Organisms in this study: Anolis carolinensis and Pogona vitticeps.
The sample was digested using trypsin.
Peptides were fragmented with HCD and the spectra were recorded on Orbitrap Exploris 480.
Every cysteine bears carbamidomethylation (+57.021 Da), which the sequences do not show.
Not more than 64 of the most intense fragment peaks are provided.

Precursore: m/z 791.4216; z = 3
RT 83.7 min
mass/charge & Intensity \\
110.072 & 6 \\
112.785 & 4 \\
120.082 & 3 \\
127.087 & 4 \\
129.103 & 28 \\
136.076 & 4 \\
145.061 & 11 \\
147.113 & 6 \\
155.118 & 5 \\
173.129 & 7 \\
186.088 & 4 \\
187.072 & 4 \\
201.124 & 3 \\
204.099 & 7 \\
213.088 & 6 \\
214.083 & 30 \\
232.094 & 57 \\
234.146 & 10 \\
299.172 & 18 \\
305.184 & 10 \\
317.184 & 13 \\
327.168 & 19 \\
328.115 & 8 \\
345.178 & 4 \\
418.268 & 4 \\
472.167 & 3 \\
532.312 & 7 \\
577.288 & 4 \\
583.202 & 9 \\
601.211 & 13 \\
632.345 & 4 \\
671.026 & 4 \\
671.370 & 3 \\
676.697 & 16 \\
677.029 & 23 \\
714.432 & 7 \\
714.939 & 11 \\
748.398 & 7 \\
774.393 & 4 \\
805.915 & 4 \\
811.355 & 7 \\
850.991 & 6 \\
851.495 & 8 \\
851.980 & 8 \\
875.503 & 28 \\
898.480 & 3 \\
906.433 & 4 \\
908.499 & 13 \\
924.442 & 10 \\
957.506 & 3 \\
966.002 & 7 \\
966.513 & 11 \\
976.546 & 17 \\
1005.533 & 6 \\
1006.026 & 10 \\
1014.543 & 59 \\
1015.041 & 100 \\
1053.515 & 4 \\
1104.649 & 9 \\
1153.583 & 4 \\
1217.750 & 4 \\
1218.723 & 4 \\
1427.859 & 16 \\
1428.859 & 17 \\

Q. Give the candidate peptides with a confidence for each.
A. SGSLPDDGSEPLLKTPFVNIASK - 99%

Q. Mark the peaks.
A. Imm-F (120.082), y1-18 (129.103), b2 (145.061), y1 (147.113), y4-17^2 (201.124), a3 (204.099), int. PD (213.088), b3-18 (214.083), b3 (232.094), y2 (234.146), int. NIA (299.172), y3 (305.184), a4 (317.184), b4-18 (327.168), int. PDD (328.115), b4 (345.178), y4 (418.268), int. PDDGS (472.167), y5 (532.312), int. PDDGSE (601.211), y13^2 (714.432), y13^2 iso1 (714.939), y16^2 (850.991), y16^2 iso1 (851.495), y8 (875.503), y17^2 (908.499), y18-17^2 (957.506), y18^2 (966.002), y9 (976.546), y19-18^2 (1005.533), y19-17^2 (1006.026), y19^2 (1014.543), y19^2 iso1 (1015.041), y10 (1104.649), y13 (1427.859), y13 iso1 (1428.859)

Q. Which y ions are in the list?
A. y1, y2, y3, y4, y5, y8, y9, y10, y13, y16, y17, y18 and y19.

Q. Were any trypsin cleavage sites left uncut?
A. 1, after K14.